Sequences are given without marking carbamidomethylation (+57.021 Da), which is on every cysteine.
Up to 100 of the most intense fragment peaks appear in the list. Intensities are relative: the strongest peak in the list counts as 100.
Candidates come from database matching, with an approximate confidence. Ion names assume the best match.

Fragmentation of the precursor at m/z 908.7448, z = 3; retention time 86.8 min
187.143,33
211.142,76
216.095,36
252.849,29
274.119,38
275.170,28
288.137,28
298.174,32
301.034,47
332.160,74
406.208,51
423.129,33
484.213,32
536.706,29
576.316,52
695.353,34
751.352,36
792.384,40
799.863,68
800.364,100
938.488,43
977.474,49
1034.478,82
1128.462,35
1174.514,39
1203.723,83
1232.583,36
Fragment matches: internal TGG at 216.095, y2 at 275.170, b3-H2O at 332.160, y3 at 406.208, internal CFD at 423.129, y5 at 576.316, y7 at 792.384, y9 at 977.474, y10 at 1034.478, b9 at 1128.462
Peptide call: FTTICFDNELYANTGGQESGLMQK
Match probability: 0.90
Theoretical neutral mass: 2723.2207 Da
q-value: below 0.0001
Protein: Pyruvate:ferredoxin oxidoreductase, beta subunit (porB, A0A0K2G8G1)
Taxon: Nitrospira moscoviensis
Precursor neutral mass: 2723.213 Da
Residues whose order the peaks leave open: F1-E9, L10-T14, G16-Q17, E18-S19, G20-L21, Q23-K24

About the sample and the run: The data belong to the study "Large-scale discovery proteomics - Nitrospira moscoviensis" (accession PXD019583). The biological material was derived from Nitrospira moscoviensis. Experimental condition: run type: fraction series; strain: M-1; genome: NZ_CP011801.1; material: cells; medium: NOB mineral salts medium with nitrite; setting: membrane bioreactor, steady state; extract: soluble protein fraction, high pH reversed-phase fractionated; fraction: high pH fraction 6. Digestion was done with trypsin. Data acquired on Q Exactive.